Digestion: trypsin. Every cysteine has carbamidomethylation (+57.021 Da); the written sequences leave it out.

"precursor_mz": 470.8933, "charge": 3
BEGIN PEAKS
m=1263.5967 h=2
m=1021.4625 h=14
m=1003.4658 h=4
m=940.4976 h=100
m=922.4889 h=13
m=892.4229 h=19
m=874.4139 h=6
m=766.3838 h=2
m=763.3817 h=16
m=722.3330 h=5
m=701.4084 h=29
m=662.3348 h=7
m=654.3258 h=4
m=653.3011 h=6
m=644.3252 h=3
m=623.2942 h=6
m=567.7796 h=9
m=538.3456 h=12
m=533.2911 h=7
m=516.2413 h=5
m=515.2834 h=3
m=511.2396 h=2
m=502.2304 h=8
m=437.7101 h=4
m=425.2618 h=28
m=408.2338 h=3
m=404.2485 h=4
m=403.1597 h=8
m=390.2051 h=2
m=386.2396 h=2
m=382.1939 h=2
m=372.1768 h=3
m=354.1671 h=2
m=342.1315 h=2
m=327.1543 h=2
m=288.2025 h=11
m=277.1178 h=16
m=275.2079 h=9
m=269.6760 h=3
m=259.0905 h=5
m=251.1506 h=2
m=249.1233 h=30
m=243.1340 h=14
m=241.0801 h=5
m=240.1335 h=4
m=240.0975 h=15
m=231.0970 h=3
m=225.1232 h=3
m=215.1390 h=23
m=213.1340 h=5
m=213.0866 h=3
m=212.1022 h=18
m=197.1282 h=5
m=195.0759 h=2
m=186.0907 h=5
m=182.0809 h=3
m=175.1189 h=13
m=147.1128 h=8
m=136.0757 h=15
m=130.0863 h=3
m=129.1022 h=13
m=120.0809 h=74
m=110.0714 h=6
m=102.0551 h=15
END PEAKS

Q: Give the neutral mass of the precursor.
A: That works out to 1409.658 Da: (m/z − 1.00728) × 3.

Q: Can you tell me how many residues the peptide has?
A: Length: 11 residues.

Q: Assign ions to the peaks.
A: 147.1128 y1, 275.2079 y2, 404.2485 y3, 533.2911 y4, 662.3348 y5, 763.3817 y6, 382.1939 y6++, 892.4229 y7, 1021.4625 y8, 511.2396 y8++, 567.7796 y9++, 1263.5967 y10, 277.1178 b2, 390.2051 b3, 129.1022 y1-H2O, 130.0863 y1-NH3, 386.2396 y3-H2O, 515.2834 y4-H2O, 644.3252 y5-H2O, 874.4139 y7-H2O, 437.7101 y7-H2O++, 1003.4658 y8-H2O, 502.2304 y8-H2O++, 623.2942 y10-H2O++, 249.1233 a2, 354.1671 ELE-H2O internal, 372.1768 ELE internal, 102.0551 immonium E, 120.0809 immonium F

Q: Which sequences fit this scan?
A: FELEETEEEKK (0.99)

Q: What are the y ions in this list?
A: y1, y2, y3, y4, y5, y6, y7, y8, y9 and y10.